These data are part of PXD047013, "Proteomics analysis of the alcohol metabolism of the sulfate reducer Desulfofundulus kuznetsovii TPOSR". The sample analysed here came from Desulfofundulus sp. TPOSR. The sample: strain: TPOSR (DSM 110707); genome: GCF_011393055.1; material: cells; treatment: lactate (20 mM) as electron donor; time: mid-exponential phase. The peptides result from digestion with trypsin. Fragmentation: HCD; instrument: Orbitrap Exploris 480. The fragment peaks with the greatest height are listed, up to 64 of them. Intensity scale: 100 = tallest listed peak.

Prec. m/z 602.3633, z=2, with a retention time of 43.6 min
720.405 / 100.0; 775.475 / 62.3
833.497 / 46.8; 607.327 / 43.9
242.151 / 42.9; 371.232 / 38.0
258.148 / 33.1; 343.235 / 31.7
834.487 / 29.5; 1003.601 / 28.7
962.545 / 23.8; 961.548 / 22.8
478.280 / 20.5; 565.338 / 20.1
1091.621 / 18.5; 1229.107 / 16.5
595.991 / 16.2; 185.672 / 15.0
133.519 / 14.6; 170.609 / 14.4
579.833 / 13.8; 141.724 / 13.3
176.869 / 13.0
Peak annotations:
478.280 → y4
607.327 → y5
720.405 → y6
833.497 → y7
1003.601 → y9
258.148 → b3
371.232 → b4
343.235 → a4
Peptide call: LSGLILEFVGR
Conf.: secure
Theoretical neutral mass: 1202.7023 Da
Mass error: +8.1 ppm
Bonds covered: 6 of 10
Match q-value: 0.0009
From protein: Zinc metalloprotease (SAMN02745219_00297, A0A1M6B3Q4)
Neutral mass: 1202.712 Da